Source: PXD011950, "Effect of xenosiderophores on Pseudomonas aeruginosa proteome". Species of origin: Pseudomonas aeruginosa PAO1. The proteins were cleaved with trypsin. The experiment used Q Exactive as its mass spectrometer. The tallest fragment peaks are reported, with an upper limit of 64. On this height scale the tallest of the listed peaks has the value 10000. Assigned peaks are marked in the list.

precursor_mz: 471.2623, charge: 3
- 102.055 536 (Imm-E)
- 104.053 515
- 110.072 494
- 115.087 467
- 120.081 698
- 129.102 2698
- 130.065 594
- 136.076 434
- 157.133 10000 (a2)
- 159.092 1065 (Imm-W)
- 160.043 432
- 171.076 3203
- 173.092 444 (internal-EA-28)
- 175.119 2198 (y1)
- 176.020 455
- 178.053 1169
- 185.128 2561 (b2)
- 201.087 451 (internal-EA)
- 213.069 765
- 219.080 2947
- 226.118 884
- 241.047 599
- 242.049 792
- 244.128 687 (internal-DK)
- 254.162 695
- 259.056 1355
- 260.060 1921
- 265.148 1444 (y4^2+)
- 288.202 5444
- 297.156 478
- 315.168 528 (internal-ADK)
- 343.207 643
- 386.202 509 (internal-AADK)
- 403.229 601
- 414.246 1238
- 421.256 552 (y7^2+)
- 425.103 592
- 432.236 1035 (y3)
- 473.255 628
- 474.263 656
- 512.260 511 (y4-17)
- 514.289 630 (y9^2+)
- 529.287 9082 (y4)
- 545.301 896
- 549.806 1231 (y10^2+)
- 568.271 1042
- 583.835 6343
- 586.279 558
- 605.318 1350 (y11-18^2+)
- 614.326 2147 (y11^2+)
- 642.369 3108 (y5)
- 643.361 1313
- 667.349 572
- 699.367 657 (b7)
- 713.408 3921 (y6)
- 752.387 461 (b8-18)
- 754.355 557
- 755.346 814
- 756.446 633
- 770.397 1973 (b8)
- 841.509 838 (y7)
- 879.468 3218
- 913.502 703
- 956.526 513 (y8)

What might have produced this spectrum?
AIEAADKALPAWR (99%)

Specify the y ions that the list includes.
y1, y3, y4, y5, y6, y7, y8, y9, y10 and y11.

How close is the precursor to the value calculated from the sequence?
Computed m/z 471.2613, giving +2.2 ppm error.

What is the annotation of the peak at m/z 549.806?
The peak at m/z 549.806 belongs to y10^2+, i.e. the last 10 residues (AADKALPAWR), charge 2+.

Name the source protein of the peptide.
Glutarate-semialdehyde dehydrogenase (davD, Q9I6M5), residues 53 to 65.